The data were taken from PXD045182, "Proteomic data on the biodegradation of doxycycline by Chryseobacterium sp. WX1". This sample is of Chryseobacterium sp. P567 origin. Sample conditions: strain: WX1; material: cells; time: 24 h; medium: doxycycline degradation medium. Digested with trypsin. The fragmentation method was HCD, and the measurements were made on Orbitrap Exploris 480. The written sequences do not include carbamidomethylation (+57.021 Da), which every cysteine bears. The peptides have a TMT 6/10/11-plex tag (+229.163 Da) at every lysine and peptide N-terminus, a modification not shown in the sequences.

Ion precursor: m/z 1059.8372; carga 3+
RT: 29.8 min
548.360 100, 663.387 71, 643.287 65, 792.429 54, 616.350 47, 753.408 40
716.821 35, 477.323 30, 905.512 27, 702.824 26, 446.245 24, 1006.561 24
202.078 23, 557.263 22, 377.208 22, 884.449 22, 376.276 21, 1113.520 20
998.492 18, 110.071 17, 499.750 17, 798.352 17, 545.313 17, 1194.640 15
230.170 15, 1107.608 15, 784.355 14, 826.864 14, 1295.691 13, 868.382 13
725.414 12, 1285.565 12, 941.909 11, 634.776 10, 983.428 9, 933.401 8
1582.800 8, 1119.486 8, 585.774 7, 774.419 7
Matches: {"TDVAHMNN(deam)GDFYGTETSTTLEN(deam)ATK": "99%"}
Modifications: deamidation on N8 and deamidation on N22 | Formula: C129[13C]8H211N31[15N]2O51S | Theoretical neutral mass: 3176.4861 Da | Share of listed intensity explained: 93% | Bonds covered: 22 of 24 | Neutral mass: 3176.490 Da | Order not shown by the fragments: T1-D2, T14-E15
Peaks accounted for: y1 +K 376.276; y2 +T 477.323; y3 +A 548.360; y4 +N(deam) 663.387; y5 +E 792.429; y6 +L 905.512; y7 +T 1006.561; y8 +T 1107.608; y9 +S 1194.640; y10 +T 1295.691; y13 +GTE 1582.800; b2 +TD 446.245; b3 +V 545.313; b4 +A 616.350; b5 +H 753.408; b5 2+ 377.208; b6 +M 884.449; b7 +N 998.492; b7 2+ 499.750; b8 +N(deam) 1113.520; b8 2+ 557.263; b9 2+ +G 585.774; b10 +D 1285.565; b10 2+ 643.287; b11 2+ +F 716.821; b12 2+ +Y 798.352; b13 2+ +G 826.864; b15 2+ +TE 941.909; y5-H2O 774.419; b10-NH3 2+ 634.776; b14-H2O 2+ 868.382; b15-NH3 2+ 933.401; b16-H2O 2+ 983.428; a5 725.414; H immonium 110.071; whole tag 230.170